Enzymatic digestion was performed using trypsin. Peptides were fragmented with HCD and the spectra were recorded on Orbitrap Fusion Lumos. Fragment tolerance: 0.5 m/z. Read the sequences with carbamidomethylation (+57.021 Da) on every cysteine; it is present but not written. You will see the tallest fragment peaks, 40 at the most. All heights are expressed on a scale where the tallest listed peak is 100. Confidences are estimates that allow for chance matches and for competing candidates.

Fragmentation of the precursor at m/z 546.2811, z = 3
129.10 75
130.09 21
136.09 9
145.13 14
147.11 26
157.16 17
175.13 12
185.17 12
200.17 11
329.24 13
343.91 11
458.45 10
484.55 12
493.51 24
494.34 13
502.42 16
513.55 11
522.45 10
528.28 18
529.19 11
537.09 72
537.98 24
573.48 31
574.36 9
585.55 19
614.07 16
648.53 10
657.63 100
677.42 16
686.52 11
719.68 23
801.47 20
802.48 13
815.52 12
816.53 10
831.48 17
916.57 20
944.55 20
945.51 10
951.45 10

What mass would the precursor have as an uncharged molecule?
Using (m/z − 1.00728) × 3, the mass is 1635.821 Da.

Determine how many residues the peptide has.
A total of 14 residues.

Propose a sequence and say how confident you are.
  AKYENDTEIAQAKR (0.99)

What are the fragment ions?
175.13 → y1
502.42 → y4
686.52 → y6
343.91 → y6(2+)
815.52 → y7
916.57 → y8
719.68 → y12(2+)
200.17 → b2
951.45 → b8
157.16 → y1-H2O
573.48 → y5 or y10(2+)
136.09 → immonium Y

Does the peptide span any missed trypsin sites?
After K2 and K13; 2 in total.

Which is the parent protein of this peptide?
Band 7 domain-containing protein (A0A913XN71), residues 203 to 216.

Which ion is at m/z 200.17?
The ion b2 accounts for m/z 200.17: the first 2 residues (AK), charge 1+.